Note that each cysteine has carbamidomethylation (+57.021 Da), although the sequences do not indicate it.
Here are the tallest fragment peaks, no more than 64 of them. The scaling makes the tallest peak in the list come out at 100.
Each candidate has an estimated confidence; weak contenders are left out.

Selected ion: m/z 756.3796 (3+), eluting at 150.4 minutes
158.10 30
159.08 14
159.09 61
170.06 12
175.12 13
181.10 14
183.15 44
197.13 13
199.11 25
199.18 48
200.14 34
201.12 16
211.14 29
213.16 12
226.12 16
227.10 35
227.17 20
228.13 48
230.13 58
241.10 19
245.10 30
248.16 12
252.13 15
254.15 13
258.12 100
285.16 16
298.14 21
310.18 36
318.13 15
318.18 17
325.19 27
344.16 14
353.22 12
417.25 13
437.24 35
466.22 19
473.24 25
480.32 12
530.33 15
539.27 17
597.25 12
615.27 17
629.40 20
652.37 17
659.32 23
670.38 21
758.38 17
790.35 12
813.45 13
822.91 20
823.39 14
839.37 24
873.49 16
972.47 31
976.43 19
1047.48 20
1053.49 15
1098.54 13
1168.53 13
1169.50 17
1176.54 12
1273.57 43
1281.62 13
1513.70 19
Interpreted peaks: y2 +YK = 310.18, y3 +Y = 473.24, y4 +W = 659.32, y5 +M = 790.35, y6 +W = 976.43, y7 +A = 1047.48, y8 +E = 1176.54, y9 +P = 1273.57, b2 +LL = 227.17, b7 = 670.38, b7-H2O = 652.37, a2 = 199.18, int(PEA) = 298.14, int(PIN) = 325.19, immonium W = 159.09
Possible sequences:
#1 LLGTVGEPINPEAWMWYYK [confident]
Modified residues: none
Formula: C109H155N23O28S
Mass error: +1.6 ppm
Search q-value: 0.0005
Source protein: Acetyl-coenzyme A synthetase (acsA, Q1LL27)
Position in protein: 392-410
Taxon: Cupriavidus metallidurans
Another precursor seems to contribute: WALPGPMTMIDTLYDNHYK/3 at m/z 756.03, with b2 = 258.12, y6 = 839.37, b10 = 1098.54, y9 = 1168.53, y12 = 1513.70

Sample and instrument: The analysed material came from Cupriavidus metallidurans CH34. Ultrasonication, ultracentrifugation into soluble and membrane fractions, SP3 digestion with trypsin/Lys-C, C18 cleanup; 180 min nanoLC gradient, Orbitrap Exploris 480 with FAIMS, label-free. The sample: medium: Tris-buffered mineral salt medium with sodium gluconate. The proteins underwent trypsin digestion. Spectra from Orbitrap Exploris 480, fragmentation method HCD.